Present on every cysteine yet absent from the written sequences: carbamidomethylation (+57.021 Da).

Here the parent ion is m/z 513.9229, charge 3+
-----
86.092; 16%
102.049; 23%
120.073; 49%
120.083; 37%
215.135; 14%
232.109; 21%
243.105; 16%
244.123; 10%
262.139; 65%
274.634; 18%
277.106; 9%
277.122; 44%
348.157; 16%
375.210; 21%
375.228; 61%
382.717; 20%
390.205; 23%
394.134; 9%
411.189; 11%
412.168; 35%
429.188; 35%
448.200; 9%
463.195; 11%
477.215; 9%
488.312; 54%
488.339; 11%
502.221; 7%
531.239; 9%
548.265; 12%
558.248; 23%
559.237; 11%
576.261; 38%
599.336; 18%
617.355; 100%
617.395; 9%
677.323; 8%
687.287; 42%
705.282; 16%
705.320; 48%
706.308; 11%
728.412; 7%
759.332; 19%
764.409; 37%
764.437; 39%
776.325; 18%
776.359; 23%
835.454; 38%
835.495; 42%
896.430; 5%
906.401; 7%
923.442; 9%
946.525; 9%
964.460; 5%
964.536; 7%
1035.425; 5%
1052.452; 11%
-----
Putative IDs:
  QNWFEAFEILDK (99%)
Mods: none
Theoretical neutral mass: 1538.7405 Da
Explained intensity: 57%
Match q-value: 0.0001
Protein match: Probable serine carboxypeptidase CPVL (CPVL, Q9H3G5)
Protein positions: 281-292
Observed mass: 1538.747 Da
Order taken from the database: Q1-N2, D11-K12
Peak assignments:
-----
86.092; 16% "none"
102.049; 23% "none"
120.073; 49% "none"
120.083; 37% "Imm-F"
215.135; 14% "none"
232.109; 21% "none"
243.105; 16% "b2"
244.123; 10% "none"
262.139; 65% "y2"
274.634; 18% "none"
277.106; 9% "none"
277.122; 44% "none"
348.157; 16% "internal FEA"
375.210; 21% "none"
375.228; 61% "y3"
382.717; 20% "y6 2+"
390.205; 23% "internal FEI"
394.134; 9% "none"
411.189; 11% "none"
412.168; 35% "b3-NH3"
429.188; 35% "b3"
448.200; 9% "internal NWF"
463.195; 11% "internal WFE"
477.215; 9% "none"
488.312; 54% "y4"
488.339; 11% "none"
502.221; 7% "none"
531.239; 9% "none"
548.265; 12% "a4"
558.248; 23% "b4-H2O"
559.237; 11% "b4-NH3"
576.261; 38% "b4"
599.336; 18% "y5-H2O"
617.355; 100% "y5"
617.395; 9% "none"
677.323; 8% "none"
687.287; 42% "b5-H2O"
705.282; 16% "none"
705.320; 48% "none"
706.308; 11% "none"
728.412; 7% "none"
759.332; 19% "none"
764.409; 37% "y6"
764.437; 39% "none"
776.325; 18% "b6"
776.359; 23% "none"
835.454; 38% "y7"
835.495; 42% "none"
896.430; 5% "none"
906.401; 7% "none"
923.442; 9% "none"
946.525; 9% "none"
964.460; 5% "none"
964.536; 7% "none"
1035.425; 5% "b8-NH3"
1052.452; 11% "b8"
-----

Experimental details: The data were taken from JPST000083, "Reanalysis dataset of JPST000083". The biological source of the sample is Homo sapiens. Digestion was done with trypsin. Data were collected on TripleTOF 5600.